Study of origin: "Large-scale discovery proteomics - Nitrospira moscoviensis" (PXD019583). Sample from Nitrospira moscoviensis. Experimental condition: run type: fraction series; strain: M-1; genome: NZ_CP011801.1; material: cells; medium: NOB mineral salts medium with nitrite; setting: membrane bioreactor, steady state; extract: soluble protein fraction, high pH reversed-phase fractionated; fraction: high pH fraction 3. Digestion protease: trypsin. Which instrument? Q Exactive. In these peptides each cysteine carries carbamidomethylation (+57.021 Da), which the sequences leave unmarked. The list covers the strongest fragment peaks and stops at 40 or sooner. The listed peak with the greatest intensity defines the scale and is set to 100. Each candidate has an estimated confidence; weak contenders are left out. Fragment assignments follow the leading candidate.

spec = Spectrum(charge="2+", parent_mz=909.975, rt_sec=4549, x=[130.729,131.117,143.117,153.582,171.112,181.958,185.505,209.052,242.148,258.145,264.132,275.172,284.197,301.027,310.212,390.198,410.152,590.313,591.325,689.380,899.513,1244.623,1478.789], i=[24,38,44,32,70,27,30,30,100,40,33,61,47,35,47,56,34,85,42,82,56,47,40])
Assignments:
* 275.172 = y(2)
* 390.198 = y(3)
* 590.313 = y(5)
* 689.380 = y(6)
* 899.513 = y(8)
* 1244.623 = y(11)
* 171.112 = b(2)
* 284.197 = b(3)
* 258.145 = y(2)-NH3
* 143.117 = a(2)
* 242.148 = internal LQ
* 310.212 = internal PIV
Assignment: GILQYSEEPIVSIDQK, probability 99%
Formula: C81H131N19O28 | Monoisotopic mass: 1817.9411 Da | From protein: Glyceraldehyde-3-phosphate dehydrogenase (gapA, A0A0K2G8Y1) | Protein positions: 271-286 | Organism: Nitrospira moscoviensis | Neutral mass: 1817.935 Da | Residues whose order the peaks leave open: G1-I2, Q4-Y5, S6-E8, P9-I10, S12-I13, Q15-K16